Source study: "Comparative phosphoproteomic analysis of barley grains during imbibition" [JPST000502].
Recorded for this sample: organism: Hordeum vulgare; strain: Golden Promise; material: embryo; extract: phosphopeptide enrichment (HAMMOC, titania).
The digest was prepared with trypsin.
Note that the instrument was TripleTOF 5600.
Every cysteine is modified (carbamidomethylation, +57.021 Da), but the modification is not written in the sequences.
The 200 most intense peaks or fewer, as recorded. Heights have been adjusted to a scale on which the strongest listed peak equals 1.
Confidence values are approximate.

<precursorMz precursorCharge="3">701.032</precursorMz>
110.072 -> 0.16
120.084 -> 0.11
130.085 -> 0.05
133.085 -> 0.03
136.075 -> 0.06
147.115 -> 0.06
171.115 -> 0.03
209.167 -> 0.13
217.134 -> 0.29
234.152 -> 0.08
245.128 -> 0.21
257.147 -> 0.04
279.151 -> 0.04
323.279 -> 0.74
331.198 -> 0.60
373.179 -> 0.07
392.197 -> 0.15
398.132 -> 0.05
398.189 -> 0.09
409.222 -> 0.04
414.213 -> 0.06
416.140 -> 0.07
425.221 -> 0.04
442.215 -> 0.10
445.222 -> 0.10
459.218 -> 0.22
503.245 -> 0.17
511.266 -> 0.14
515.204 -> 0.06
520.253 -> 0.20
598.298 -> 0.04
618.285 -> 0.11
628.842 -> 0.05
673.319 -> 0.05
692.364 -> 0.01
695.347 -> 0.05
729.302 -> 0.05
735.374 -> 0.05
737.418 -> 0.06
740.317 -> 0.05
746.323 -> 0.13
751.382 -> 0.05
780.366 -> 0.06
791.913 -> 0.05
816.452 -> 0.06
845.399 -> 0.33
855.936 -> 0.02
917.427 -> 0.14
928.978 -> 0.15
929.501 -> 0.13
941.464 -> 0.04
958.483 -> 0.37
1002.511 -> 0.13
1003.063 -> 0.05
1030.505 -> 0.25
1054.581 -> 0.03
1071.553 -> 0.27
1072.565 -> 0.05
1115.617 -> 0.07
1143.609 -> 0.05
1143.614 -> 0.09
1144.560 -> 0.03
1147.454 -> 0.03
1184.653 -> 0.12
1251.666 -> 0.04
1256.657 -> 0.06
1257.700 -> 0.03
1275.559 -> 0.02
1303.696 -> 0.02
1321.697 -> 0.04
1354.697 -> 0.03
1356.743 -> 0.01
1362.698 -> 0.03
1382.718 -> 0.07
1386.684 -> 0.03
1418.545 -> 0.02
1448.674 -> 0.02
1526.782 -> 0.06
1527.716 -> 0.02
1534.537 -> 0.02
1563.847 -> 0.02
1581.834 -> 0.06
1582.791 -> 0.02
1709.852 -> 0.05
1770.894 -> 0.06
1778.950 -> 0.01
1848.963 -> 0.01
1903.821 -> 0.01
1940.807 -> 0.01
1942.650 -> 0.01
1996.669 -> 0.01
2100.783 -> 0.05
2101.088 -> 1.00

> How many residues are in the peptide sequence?
It contains 18 residues.

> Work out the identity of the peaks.
110.072: imm H, 120.084: imm F, 130.085: y1-NH3, 136.075: imm Y, 147.115: y1, 217.134: a2, 245.128: b2, 331.198: y3, 392.197: b3, 414.213: int YHL, 416.140: int QDGD, 459.218: b7²⁺, 503.245: y5, 511.266: int PYHL, 520.253: b4, 618.285: y6, 628.842: b10²⁺, 695.347: prec-NH3³⁺, 729.302: y7-NH3, 746.323: y7, 780.366: b6, 845.399: y8, 917.427: b7, 928.978: y16²⁺, 941.464: y9-NH3, 958.483: y9, 1002.511: y17²⁺, 1030.505: b8, 1071.553: y10, 1072.565: y10+i, 1143.609: b9, 1184.653: y11, 1256.657: b10, 1303.696: y12-H2O, 1321.697: y12, 1563.847: y14-H2O, 1581.834: y14, 1709.852: y15, 1770.894: b15

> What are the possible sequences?
#1 PFFQPYHLIIVQDGDPSK (0.99)